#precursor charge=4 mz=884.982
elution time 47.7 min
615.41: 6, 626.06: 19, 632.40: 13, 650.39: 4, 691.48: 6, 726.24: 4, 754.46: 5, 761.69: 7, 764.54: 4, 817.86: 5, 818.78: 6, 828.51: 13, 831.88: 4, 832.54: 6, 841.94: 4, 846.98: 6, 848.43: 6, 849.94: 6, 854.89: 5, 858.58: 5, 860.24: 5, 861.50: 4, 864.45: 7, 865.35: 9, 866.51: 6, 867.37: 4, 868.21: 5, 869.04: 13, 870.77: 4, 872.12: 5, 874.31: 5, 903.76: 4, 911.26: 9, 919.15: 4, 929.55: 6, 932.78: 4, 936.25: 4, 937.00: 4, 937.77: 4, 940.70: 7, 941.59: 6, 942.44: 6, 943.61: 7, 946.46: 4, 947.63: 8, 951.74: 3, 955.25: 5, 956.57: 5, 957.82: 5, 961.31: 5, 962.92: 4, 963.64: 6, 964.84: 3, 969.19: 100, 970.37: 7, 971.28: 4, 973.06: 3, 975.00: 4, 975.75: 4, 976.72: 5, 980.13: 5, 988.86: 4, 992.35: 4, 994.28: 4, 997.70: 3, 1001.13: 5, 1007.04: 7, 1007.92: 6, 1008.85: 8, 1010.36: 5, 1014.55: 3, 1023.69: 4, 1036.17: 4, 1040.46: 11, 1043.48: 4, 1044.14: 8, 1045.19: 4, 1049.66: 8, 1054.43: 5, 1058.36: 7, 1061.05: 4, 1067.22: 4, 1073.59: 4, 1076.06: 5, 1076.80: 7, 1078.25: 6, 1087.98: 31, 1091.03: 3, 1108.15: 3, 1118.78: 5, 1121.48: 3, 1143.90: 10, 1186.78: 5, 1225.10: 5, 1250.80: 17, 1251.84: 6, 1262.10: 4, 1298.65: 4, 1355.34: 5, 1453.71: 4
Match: FKDQIPVDASGNISDKWLASIPLVIHQQM[Oxidation]LR as its M+1 isotope, low; or FKDQIPVDASGN[Deamidated]ISDKWLASIPLVIHQQM[Oxidation]LR, very low
The extra dalton could be deamidation or an isotope peak.
Protein's organism: Mesomycoplasma hyopneumoniae
Marked peaks under the best match: y10++ at 626.06, b5 at 632.40, y5 at 691.48, y6 or b7 at 828.51, y23+++ at 865.35, y15++ at 911.26, b8 at 943.61, y26+++ at 969.19, b9 at 1014.55, y8 at 1040.46, y29+++ at 1087.98, b21++ at 1143.90, y10 at 1250.80, y10 iso1 at 1251.84

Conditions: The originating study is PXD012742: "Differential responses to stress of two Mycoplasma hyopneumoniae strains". The study's record names Mesomycoplasma hyopneumoniae J and Mesomycoplasma hyopneumoniae 7448. Recorded for this sample: strain: 7448; treatment: control (no stress). The protease here was trypsin. The spectra come from LTQ Orbitrap Elite, and fragmentation was by CID. Low-resolution MS/MS; allow 0.5 m/z on fragment masses.